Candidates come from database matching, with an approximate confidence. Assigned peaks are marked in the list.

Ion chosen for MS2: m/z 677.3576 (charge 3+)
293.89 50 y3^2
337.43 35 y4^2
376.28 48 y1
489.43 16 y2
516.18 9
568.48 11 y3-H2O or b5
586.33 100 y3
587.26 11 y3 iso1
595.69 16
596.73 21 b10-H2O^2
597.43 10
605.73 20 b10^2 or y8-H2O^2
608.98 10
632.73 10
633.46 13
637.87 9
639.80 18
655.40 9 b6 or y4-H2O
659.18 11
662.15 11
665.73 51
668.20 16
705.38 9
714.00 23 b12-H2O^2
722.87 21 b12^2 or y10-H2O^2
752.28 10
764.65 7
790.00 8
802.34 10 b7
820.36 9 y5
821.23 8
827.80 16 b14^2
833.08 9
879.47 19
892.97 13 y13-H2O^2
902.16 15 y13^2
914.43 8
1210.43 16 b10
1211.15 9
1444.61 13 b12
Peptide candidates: {"QVPNESFFNFFSPLK[+229.1629]": 0.99}
Precursor mass error: -0.1 ppm
Share of listed intensity explained: 63%
Cleavages seen: 7 of 14
Protein: Nucleosome assembly protein 1-like 4 (Nap1l4, Q78ZA7)
Position in protein: 283-297

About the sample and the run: The study covers Homo sapiens and Mus musculus. Sample conditions: material: sorted blood reticulocytes; method: TMT multiplexed, SPS-MS3 with FAIMS; fraction: BPRP fraction 04. Proteolytic enzyme: trypsin. Which fragmentation method? CID. Fragment masses are of low resolution, good to about 0.5 m/z.